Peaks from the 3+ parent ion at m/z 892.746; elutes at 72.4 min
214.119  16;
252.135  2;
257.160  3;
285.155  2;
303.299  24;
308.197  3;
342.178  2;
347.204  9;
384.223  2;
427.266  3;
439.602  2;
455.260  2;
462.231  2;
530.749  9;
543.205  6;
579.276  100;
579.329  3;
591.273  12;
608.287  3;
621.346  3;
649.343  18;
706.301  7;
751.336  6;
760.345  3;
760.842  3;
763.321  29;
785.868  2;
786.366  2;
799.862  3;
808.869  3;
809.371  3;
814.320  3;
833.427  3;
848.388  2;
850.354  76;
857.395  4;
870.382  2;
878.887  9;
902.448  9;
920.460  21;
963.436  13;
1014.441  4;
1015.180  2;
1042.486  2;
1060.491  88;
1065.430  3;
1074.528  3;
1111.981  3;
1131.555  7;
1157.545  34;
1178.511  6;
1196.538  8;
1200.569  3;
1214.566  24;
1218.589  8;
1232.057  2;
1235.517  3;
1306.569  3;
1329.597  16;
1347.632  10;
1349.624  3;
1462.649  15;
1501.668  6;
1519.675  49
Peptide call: AAAAGLGHPSSPGGSEDGPPISGDEDTAR
Match confidence: near certain
PTMs: none; Formula: C109H170N34O45; Monoisotopic mass: 2675.2059 Da; Matched intensity: 91%; Backbone bonds with an ion: 21 of 28; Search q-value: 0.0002; Source protein: AT-rich interactive domain-containing protein 3A (Arid3a, Q62431); Neutral mass: 2675.216 Da; Order not fixed by the main ion series: G7-H8, P9-S10, P12-G13, T27-R29
Fragment matches: 579.276 = y11++, 1060.491 = y10, 850.354 = y8, 1519.675 = b18, 1157.545 = y11, 763.321 = y7, 1214.566 = y12, 920.460 = b11, 649.343 = b8, 1329.597 = y13, 214.119 = b3, 1462.649 = b17, 963.436 = y9, 591.273 = y5, 1347.632 = b16, 347.204 = y3, 902.448 = b11-H2O, 878.887 = y18++, 530.749 = y10++, 1218.589 = b15, 1196.538 = y25++, 1131.555 = b14, 706.301 = y6, 751.336 = b18-H2O++, 543.205 = int PGGSED, 1501.668 = b18-H2O, 1014.441 = y21++, 857.395 = b20++, 308.197 = int PPI, 1074.528 = b13, 760.842 = b18++ iso1, 760.345 = b18++, 1200.569 = b15-H2O, 809.371 = b19++ iso1, 799.862 = b19-H2O++, 833.427 = b10, 257.160 = a4, 621.346 = a8, 427.266 = a6, 808.869 = b19++, 1042.486 = y10-H2O, 342.178 = b5, 1232.057 = y26++, 285.155 = b4, 848.388 = b20-H2O++, 462.231 = y4, 252.135 = int GPP, 455.260 = b6

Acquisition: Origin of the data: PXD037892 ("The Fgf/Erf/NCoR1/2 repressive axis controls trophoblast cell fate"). Sample source (organism): Mus musculus. Conditions of this sample: strain: TSGFP trophoblast stem cell line; material: trophoblast stem cells; genotype: Tbl1x-3xFlag overexpression; treatment: PD0325901; dose: 3 µM; extract: anti-FLAG co-immunoprecipitation of nuclear extract, on-bead digest; method: Q Exactive HF. The peptides come from proteins digested with trypsin. Precursor fragmentation: HCD.